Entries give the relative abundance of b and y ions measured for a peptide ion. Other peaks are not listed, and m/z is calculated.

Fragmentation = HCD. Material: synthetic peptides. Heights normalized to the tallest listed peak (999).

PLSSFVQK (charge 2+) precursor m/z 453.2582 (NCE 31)
147.113	134	y1+
211.144	302	b2+
261.158	3	y4++
275.171	293	y2+
298.176	105	b3+
374.240	176	y3+
385.208	42	b4+
521.308	80	y4+
532.277	118	b5+
608.340	129	y5+
631.345	43	b6+
695.372	999	y6+
759.404	10	b7+
808.456	496	y7+

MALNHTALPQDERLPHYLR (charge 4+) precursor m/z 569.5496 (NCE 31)
175.119	86	y1+
203.085	111	b2+
288.203	23	y2+
334.663	26	b6++
343.193	29	y5++
361.873	34	y8+++
370.181	32	b7++
451.266	37	y3+
475.250	644	b9++
475.253	644	y11+++
477.785	51	y7++
512.948	36	y12+++
539.279	40	b10++
542.307	388	y8++
563.291	54	b15+++
567.271	36	b5+
599.820	171	y9++
615.995	119	y15+++
654.010	118	y16+++
661.314	27	b12++
663.332	32	b17+++
663.849	156	y10++
685.378	36	y5+
691.704	150	y17+++
712.376	999	y11++
715.383	552	y18+++
739.356	370	b7+
739.364	370	b13++
768.918	142	y12++
804.436	146	y13++
852.440	128	b8+
854.960	129	y14++
923.490	55	y15++

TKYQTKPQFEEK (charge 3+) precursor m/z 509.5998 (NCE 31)
147.113	99	y1+
230.150	299	b2+
276.155	114	y2+
389.193	126	y6++
393.213	44	b3+
405.198	22	y3+
453.240	20	y7++
503.764	41	y8++
521.272	38	b4+
552.266	52	y4+
567.793	79	y9++
626.322	38	b10++
649.325	999	y10++
690.843	30	b11++
713.372	52	y11++
750.414	22	b6+
777.378	289	y6+
905.473	44	y7+
1006.520	96	y8+

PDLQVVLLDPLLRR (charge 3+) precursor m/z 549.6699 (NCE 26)
166.114	1	y2++
175.119	24	y1+
213.087	312	b2+
326.171	130	b3+
327.724	999	y5++
331.220	2	y2+
385.238	20	y6++
441.780	39	y7++
444.304	5	y3+
454.230	104	b4+
498.322	91	y8++
547.856	289	y9++
553.298	79	b5+
557.388	2	y4+
597.390	305	y10++
652.366	36	b6+
654.441	46	y5+
661.419	209	y11++
717.961	274	y12++
765.451	21	b7+
769.468	4	y6+
775.475	268	y13++
878.535	8	b8+
993.562	41	b9+

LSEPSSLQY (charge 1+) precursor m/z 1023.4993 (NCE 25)
201.123	19	b2+
310.140	78	y2+
330.166	21	b3+
423.224	26	y3+
427.219	17	b4+
510.256	23	y4+
514.251	64	b5+
597.288	8	y5+
601.283	123	b6+
694.341	999	y6+
714.367	325	b7+
823.383	109	y7+
842.425	291	b8+
910.415	12	y8+

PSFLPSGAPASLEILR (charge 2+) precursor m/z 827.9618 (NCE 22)
175.119	48	y1+
185.092	21	b2+
332.160	202	b3+
445.245	498	b4+
557.317	27	y11++
605.843	156	y12++
629.329	21	b6+
662.385	73	y13++
686.351	19	b7+
757.388	108	b8+
898.536	193	y8+
969.573	24	y9+
1026.594	29	y10+
1113.626	22	y11+
1210.679	999	y12+
1480.805	18	b15+

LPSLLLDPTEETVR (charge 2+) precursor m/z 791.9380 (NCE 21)
175.119	48	y1+
211.144	102	b2+
274.187	13	y2+
298.176	171	b3+
375.235	50	y3+
411.260	380	b4+
504.278	47	y4+
524.344	648	b5+
586.812	22	y10++
633.320	14	y5+
637.428	517	b6+
643.354	18	y11++
686.870	59	y12++
734.368	17	y6+
735.396	492	y13++
752.455	690	b7+
831.421	999	y7+
849.508	8	b8+
946.448	816	y8+
1059.532	659	y9+
1172.616	264	y10+
1208.641	14	b11+
1285.700	51	y11+
1309.689	10	b12+
1372.732	111	y12+
1408.757	9	b13+
1469.785	12	y13+

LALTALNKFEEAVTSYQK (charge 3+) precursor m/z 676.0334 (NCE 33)
147.113	204	y1+
185.128	999	b2+
275.171	151	y2+
298.213	162	b3+
399.260	136	b4+
438.235	178	y3+
470.297	77	b5+
525.267	283	y4+
551.319	43	b10++
626.314	691	y5+
665.338	142	y11++
722.359	179	y12++
725.383	311	y6+
778.901	228	y13++
796.420	256	y7+
814.420	428	y14++
864.944	613	y15++
921.486	430	y16++
925.463	214	y8+
957.004	248	y17++
972.588	47	b9+
1054.505	307	y9+
1101.630	64	b10+
1201.573	332	y10+
1329.668	79	y11+
1443.711	64	y12+

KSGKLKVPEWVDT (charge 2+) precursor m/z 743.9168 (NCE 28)
120.066	38	y1+
216.134	49	b2+
235.092	116	y2+
273.156	30	b3+
334.161	46	y3+
401.251	102	b4+
419.779	16	b8++
484.300	24	b9++
514.335	115	b5+
520.240	58	y4+
577.340	481	b10++
626.874	999	b11++
636.353	15	y11++
642.430	137	b6+
679.869	74	y12++
684.388	897	b12++
741.498	593	b7+
746.336	386	y6+
838.551	19	b8+
845.404	84	y7+
967.594	123	b9+
973.499	56	y8+
1086.583	64	y9+
1153.673	120	b10+
1214.678	12	y10+
1252.741	58	b11+
1271.699	40	y11+
1358.731	60	y12+

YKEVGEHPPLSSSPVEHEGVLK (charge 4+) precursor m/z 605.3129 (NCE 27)
147.113	130	y1+
211.108	9	b3++
228.134	10	y6+++
260.197	50	y2+
292.166	280	b2+
341.698	87	y6++
384.201	12	b10+++
406.219	63	y7++
413.212	9	b11+++
416.287	46	y4+
421.208	123	b3+
422.203	120	b7++
470.730	43	b8++
471.233	24	b13+++
493.600	30	y14+++
504.280	229	y9++
520.277	70	b4+
525.951	999	y15+++
545.329	87	y5+
547.796	49	y10++
571.637	47	y16+++
575.798	22	b10++
614.651	15	y17+++
619.314	15	b11++
625.307	51	b17+++
633.658	201	y18+++
634.828	67	y12++
662.830	31	b12++
666.681	298	y19+++
668.322	24	b18+++
682.388	150	y6+
687.329	62	b19+++
691.370	34	y13++
706.341	203	b6+
706.346	203	b13++
709.695	966	y20+++
720.352	104	b20+++
739.896	152	y14++
752.394	116	y21+++
758.046	90	b21+++
788.422	288	y15++
804.407	37	b15++
811.431	149	y7+
843.400	280	b7+
868.928	40	b16++
910.499	35	y8+
1007.552	62	y9+
1080.024	21	b20++

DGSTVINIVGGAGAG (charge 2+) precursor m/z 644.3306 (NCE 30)
147.076	820	y2+
204.098	686	y3+
260.088	310	b3+
275.135	266	y4+
389.178	920	y6+
460.204	568	b5+
488.246	999	y7+
573.288	290	b6+
687.331	291	b7+
715.373	257	y9+
800.415	762	b8+
899.483	376	b9+
1013.526	321	b11+

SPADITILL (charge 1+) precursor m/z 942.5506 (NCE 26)
185.092	25	b2+
245.186	38	y2+
256.129	38	b3+
358.270	12	y3+
371.156	520	b4+
459.318	19	y4+
484.240	774	b5+
572.402	12	y5+
585.288	822	b6+
698.372	999	b7+
811.456	632	b8+
855.519	10	y8+

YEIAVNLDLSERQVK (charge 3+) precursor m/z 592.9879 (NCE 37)
147.113	582	y1+
246.181	87	y2+
293.113	999	b2+
406.197	78	b3+
430.253	85	y7++
477.234	133	b4+
487.767	96	y8++
530.341	170	y4+
601.330	446	y10++
650.865	189	y11++
659.383	94	y5+
686.383	266	y12++
702.362	127	b12++
742.925	150	y13++
746.416	500	y6+
859.500	576	y7+
974.527	696	y8+
1087.611	381	y9+
1201.654	473	y10+
1300.722	138	y11+